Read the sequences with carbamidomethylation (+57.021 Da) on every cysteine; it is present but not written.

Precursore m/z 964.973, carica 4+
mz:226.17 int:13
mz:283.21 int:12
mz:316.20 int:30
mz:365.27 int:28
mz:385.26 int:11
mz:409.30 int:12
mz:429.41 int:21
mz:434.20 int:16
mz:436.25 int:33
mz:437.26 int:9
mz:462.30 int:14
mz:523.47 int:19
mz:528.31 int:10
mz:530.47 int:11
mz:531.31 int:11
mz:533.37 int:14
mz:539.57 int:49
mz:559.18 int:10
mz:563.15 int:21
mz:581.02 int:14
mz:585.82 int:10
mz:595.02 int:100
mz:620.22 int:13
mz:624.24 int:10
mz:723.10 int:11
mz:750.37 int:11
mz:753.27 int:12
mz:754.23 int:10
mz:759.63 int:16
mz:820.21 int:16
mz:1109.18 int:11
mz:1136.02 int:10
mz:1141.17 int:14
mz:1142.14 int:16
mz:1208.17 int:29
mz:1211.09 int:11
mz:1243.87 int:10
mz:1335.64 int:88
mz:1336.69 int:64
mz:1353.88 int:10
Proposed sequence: VQHAPPEM(ox)GPQPSAEASWQFFMSDKPLNLSVSLSK (prob. 75%); else VQHAPPEMGPQPSAEASWQFFM(ox)SDKPLNLSVSLSK (prob. 10%)
Protein's organism: Mus musculus
Neutral mass: 3855.863 Da
Explained peaks (top candidate):
mz:226.17 int:13 ?
mz:283.21 int:12 ?
mz:316.20 int:30 ?
mz:365.27 int:28 b3
mz:385.26 int:11 ?
mz:409.30 int:12 ?
mz:429.41 int:21 ?
mz:434.20 int:16 y4
mz:436.25 int:33 b4
mz:437.26 int:9 b4 isotope
mz:462.30 int:14 ?
mz:523.47 int:19 ?
mz:528.31 int:10 ?
mz:530.47 int:11 ?
mz:531.31 int:11 ?
mz:533.37 int:14 y5 or b5
mz:539.57 int:49 ?
mz:559.18 int:10 ?
mz:563.15 int:21 ?
mz:581.02 int:14 ?
mz:585.82 int:10 ?
mz:595.02 int:100 b11 2+
mz:620.22 int:13 y6
mz:624.24 int:10 ?
mz:723.10 int:11 ?
mz:750.37 int:11 ?
mz:753.27 int:12 ?
mz:754.23 int:10 ?
mz:759.63 int:16 ?
mz:820.21 int:16 ?
mz:1109.18 int:11 y30 3+ or b30 3+
mz:1136.02 int:10 ?
mz:1141.17 int:14 ?
mz:1142.14 int:16 b31 3+
mz:1208.17 int:29 ?
mz:1211.09 int:11 ?
mz:1243.87 int:10 ?
mz:1335.64 int:88 y24 2+
mz:1336.69 int:64 ?
mz:1353.88 int:10 ?

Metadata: Sample source (organism): Mus musculus. Sample details: material: retina; genotype: RhoP23H/WT heterozygous; health: retinitis pigmentosa model (autosomal dominant). Proteins were subjected to digestion with trypsin. MS instrument: Orbitrap Fusion Lumos | fragmentation: HCD. Fragment tolerance: 0.5 m/z.